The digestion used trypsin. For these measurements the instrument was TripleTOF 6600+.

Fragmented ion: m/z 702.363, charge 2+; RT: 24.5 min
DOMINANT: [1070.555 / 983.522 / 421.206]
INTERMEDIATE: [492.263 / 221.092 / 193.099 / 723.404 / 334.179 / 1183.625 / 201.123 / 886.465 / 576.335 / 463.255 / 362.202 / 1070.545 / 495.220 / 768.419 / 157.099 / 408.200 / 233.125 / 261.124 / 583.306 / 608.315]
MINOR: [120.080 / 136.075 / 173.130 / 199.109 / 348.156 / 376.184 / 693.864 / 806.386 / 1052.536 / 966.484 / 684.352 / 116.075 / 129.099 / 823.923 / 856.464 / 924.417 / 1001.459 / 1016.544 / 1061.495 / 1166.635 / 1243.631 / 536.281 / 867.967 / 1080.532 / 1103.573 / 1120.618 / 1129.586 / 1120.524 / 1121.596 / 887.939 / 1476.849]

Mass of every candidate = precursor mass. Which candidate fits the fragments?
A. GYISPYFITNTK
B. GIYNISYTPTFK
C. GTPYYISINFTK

A
Count of matched b and y ions: 12 for A, 2 for B and 0 for C.

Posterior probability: 0.99
Labelled peaks:
120.080: F immonium
136.075: Y immonium
173.130: int. IS-CO
193.099: a(2)
201.123: int. IS
221.092: b(2)
261.124: int. PY
334.179: b(3)
348.156: int. SPY
362.202: y(3)
421.206: b(4)
463.255: y(4)
492.263: y(8)++
576.335: y(5)
583.306: y(10)-H2O++
723.404: y(6)
886.465: y(7)
966.484: y(8)-NH3
983.522: y(8)
1052.536: y(9)-H2O
1070.555: y(9)
1183.625: y(10)